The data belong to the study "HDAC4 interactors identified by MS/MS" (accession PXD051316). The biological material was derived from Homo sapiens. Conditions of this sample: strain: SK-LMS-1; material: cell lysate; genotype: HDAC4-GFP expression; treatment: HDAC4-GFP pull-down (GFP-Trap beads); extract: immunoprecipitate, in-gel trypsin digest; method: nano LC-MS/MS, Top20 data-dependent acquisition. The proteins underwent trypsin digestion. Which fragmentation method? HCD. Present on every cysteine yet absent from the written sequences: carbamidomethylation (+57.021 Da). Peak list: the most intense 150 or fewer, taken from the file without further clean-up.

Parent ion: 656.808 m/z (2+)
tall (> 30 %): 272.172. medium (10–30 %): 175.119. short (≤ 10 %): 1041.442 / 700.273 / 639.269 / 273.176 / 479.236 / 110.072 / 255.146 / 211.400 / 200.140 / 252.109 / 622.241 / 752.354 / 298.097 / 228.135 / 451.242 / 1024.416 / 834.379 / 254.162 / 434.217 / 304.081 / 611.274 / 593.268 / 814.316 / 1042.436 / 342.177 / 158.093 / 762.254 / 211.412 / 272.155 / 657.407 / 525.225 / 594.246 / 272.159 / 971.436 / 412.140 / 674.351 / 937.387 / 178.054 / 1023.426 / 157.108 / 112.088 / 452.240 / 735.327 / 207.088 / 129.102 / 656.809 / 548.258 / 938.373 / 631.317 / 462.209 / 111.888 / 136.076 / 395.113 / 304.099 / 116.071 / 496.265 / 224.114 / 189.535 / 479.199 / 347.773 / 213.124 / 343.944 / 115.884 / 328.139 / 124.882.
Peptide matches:
* NLNHCISSDPR (very high, 99%)
Modifications: only the fixed ones | Calculated mass: 1311.5990 Da | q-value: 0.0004 | Taxon: Homo sapiens | Stretches of unproven order: N1-L2, S7-D9
Peak labels:
- H immonium, 110.072
- R-NH3 immonium, 112.088
- y1-H2O, 157.108
- y1-NH3, 158.093
- y1, 175.119
- a2, 200.140
- int NH-CO, 224.114
- b2, 228.135
- int NH, 252.109
- y2-H2O, 254.162
- y2-NH3, 255.146
- y2, 272.172
- y2 iso1, 273.176
- int HC, 298.097
- b3, 342.177
- int NHC, 412.140
- a4, 451.242
- b4-NH3, 462.209
- b4, 479.236
- int LNHC, 525.225
- a5, 611.274
- b5-NH3, 622.241
- b5, 639.269
- p++, 656.809
- y6, 674.351
- b6-NH3, 735.327
- b6, 752.354
- y7, 834.379
- y8, 971.436
- b9-H2O, 1023.426
- b9-NH3, 1024.416
- b9, 1041.442